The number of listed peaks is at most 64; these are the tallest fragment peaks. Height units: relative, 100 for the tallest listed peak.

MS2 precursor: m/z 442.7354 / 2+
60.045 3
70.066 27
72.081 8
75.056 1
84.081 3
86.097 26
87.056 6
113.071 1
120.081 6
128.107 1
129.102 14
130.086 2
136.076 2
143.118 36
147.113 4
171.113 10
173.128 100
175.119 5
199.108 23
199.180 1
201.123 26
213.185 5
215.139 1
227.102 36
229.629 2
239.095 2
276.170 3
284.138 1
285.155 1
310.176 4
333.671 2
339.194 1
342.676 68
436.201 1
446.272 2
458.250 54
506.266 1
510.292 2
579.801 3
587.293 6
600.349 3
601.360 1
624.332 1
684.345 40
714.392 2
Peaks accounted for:
- 60.045: a1
- 70.066: imm P
- 86.097: imm L/I
- 173.128: a2
- 175.119: y1
- 199.108: int(PE-CO)
- 201.123: b2
- 227.102: int(PE)
- 284.138: int(PW)
- 333.671: y5-H2O++
- 342.676: y5++
- 458.250: y3
- 587.293: y4
- 684.345: y5
Hits:
- SLPEPWR, probability 0.95
Modifications: none; Mass error: +1.2 ppm; Cleavages seen: 4 of 6; Observed mass: 883.456 Da

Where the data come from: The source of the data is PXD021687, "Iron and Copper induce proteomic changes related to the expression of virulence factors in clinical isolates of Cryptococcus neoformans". Sample origin: Cryptococcus neoformans VNI. The sample: strain: clinical isolate 2807 (VNI); material: cytoplasmic protein extract of yeast cells; medium: minimal medium. Enzymatic digestion was performed using trypsin. Analysis was carried out on Q Exactive HF.